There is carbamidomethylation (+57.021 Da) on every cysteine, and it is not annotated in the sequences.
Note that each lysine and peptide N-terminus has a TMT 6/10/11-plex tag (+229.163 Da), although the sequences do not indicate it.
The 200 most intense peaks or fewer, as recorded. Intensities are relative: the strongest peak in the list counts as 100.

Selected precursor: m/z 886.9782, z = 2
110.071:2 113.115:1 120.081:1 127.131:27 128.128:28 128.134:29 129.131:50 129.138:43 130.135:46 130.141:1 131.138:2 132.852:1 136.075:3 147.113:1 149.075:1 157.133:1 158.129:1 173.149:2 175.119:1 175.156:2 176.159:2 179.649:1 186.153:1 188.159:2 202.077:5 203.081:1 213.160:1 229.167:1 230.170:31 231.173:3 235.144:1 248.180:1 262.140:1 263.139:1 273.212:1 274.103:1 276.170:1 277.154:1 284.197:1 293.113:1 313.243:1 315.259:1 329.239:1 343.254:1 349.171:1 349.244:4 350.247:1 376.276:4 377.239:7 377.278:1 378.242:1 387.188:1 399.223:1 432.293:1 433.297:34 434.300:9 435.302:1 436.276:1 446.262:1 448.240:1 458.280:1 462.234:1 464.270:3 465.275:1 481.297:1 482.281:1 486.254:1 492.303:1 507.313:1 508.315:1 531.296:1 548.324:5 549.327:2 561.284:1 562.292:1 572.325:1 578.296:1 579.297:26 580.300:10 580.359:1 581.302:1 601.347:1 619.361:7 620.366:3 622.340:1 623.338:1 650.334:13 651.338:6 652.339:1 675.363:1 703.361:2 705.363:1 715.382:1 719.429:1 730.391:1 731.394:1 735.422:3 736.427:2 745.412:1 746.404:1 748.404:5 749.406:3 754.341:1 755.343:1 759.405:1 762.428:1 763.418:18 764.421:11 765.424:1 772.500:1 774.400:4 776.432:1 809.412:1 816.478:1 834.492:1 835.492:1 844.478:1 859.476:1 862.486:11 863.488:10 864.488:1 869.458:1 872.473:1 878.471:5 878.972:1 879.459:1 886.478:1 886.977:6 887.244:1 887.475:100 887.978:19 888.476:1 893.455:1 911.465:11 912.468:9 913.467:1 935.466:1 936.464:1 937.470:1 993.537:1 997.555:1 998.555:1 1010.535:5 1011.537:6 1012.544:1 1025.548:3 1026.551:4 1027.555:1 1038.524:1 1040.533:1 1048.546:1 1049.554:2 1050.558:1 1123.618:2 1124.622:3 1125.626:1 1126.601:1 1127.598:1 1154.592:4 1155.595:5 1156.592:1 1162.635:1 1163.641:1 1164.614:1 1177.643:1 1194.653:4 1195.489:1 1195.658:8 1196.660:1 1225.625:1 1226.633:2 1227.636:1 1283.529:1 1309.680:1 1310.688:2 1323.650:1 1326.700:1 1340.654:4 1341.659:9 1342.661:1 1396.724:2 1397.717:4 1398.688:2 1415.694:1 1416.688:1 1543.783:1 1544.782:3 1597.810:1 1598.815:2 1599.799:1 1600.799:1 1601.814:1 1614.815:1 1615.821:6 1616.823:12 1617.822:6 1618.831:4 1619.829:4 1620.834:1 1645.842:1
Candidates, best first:
1. FSDALVYEADGK [0.99]
Chemical formula: C75[13C]8H127N15[15N]2O25 | Precursor mass error: +1.1 ppm | Matched intensity: 67% | Backbone bonds with an ion: 11 of 11 | Order not fixed by the main ion series: none
Assignments: 129.131: reporter, 130.135: reporter, 129.138: reporter, 433.297: y2, 230.170: cleaved tag, 128.134: reporter, 128.128: reporter, 127.131: reporter, 579.297: b3, 763.418: b5, 650.334: b4, 862.486: b6, 764.421: b5 isotope, 911.465: y6, 580.300: b3 isotope, 863.488: b6 isotope, 434.300: y2 isotope, 912.468: y6 isotope, 377.239: b1, 619.361: y4, 886.977: p^2+, 651.338: b4 isotope, 1011.537: y7 isotope, 878.471: p-NH3^2+, 748.404: y5, 1010.535: y7, 548.324: y3, 376.276: y1, 349.244: a1, 1194.653: y9, 1154.592: b8, 1340.654: b10, 136.075: Y immonium, 620.366: y4 isotope, 749.406: y5 isotope, 1025.548: b7, 735.422: a5, 231.173: cleaved tag isotope, 464.270: b2, 131.138: reporter, 736.427: a5 isotope, 1123.618: y8, 1396.724: y11, 549.327: y3 isotope, 864.488: b6 2nd isotope, 834.492: a6, 378.242: b1 isotope, 835.492: a6 isotope, 120.081: F immonium, 465.275: b2 isotope, 350.247: a1 isotope, 622.340: a4, 1225.625: b9, 730.391: y5-H2O, 765.424: b5 2nd isotope, 377.278: y1 isotope, 878.972: p-NH3^2+ isotope, 436.276: a2, 274.103: SDA internal, 581.302: b3 2nd isotope, 913.467: y6 2nd isotope, 561.284: b3-H2O, 1309.680: y10, 387.188: SDAL internal, 130.141: reporter, 652.339: b4 2nd isotope, 844.478: b6-H2O, 293.113: YE internal, 531.296: y3-NH3, 731.394: y5-H2O isotope, 997.555: a7, 1012.544: y7 2nd isotope, 893.455: y6-H2O, 263.139: VY internal, 399.223: DALV internal, 1126.601: a8, 435.302: y2 2nd isotope, 446.262: b2-H2O, 623.338: a4 isotope, 745.412: b5-H2O, 562.292: b3-H2O isotope, 235.144: VY-CO internal, 213.160: LV internal, 601.347: y4-H2O, 284.197: ALV internal

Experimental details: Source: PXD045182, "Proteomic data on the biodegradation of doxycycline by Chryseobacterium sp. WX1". The sample was prepared from Chryseobacterium sp. P567. Sample details: strain: WX1; material: cells; time: 24 h; medium: doxycycline degradation medium. The protein sample was treated with trypsin for digestion. Tandem mass spectra were obtained on Orbitrap Exploris 480 by means of HCD fragmentation.